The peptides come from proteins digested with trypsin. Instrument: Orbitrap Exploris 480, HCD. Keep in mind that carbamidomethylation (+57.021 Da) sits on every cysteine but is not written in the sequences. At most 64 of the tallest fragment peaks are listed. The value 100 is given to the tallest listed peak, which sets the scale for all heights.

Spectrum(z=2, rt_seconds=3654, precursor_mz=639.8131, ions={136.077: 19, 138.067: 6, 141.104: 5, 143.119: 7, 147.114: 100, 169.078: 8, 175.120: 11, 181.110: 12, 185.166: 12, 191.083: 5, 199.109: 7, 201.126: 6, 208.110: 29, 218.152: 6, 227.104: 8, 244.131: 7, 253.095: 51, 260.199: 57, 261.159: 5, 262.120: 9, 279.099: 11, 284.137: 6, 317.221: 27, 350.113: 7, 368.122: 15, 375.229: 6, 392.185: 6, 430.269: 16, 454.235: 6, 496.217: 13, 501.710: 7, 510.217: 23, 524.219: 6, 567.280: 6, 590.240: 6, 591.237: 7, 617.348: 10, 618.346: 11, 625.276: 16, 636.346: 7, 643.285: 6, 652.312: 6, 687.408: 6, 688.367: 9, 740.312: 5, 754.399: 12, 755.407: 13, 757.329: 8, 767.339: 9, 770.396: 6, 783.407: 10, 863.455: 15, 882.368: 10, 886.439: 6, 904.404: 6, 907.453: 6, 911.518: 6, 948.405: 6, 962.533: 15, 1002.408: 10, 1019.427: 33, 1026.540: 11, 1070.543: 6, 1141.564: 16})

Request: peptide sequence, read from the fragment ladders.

The neutral mass of the precursor (m/z 639.8131, 2+) is 1277.612 Da.

The y series goes from the C-terminus, and its starting value is water plus a proton (19.018):
y1 147.114: +128.096 = K
y2 260.199: +113.085 = L/I
y3 375.229: +115.030 = D
y5 636.346: +261.117 = possibly F + N (order not shown)
y6 783.407: +147.061 = F
y7 911.518: +128.111 = K
y8 1026.540: +115.022 = D
y9 1141.564: +115.024 = D
Gap between the last y ion and the whole peptide (MH+): 137.05 = H

Beginning at a proton (1.007), read the b ions from the N-terminus:
b2 253.095: +252.088 = possibly D + H (order not shown)
b3 368.122: +115.027 = D
b4 496.217: +128.095 = K
b5 643.285: +147.068 = F
b6 757.329: +114.044 = N
b7 904.404: +147.075 = F
b8 1019.427: +115.023 = D
How far from the last b ion to MH+ minus water? 241.18 = possibly K + L/I (order not shown)

Record: peptide HDDKFNFDIK, matched; mass 1277.604 Da, calculated. The masses do not tell L from I, so that choice is not read from the ladders.

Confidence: 99%
Fragment annotation: y1 (147.114); int(DK) (244.131); b2 (253.095); y2 (260.199); int(FN) (262.120); b3-H2O (350.113); b3 (368.122); y3 (375.229); b4 (496.217); b8-NH3^2+ (501.710); b8^2+ (510.217); int(FNFD) (524.219); b5-H2O (625.276); y5 (636.346); b5 (643.285); b6-NH3 (740.312); b6 (757.329); y6 (783.407); b7 (904.404); y7 (911.518); b8-NH3 (1002.408); b8 (1019.427); y8 (1026.540); y9 (1141.564)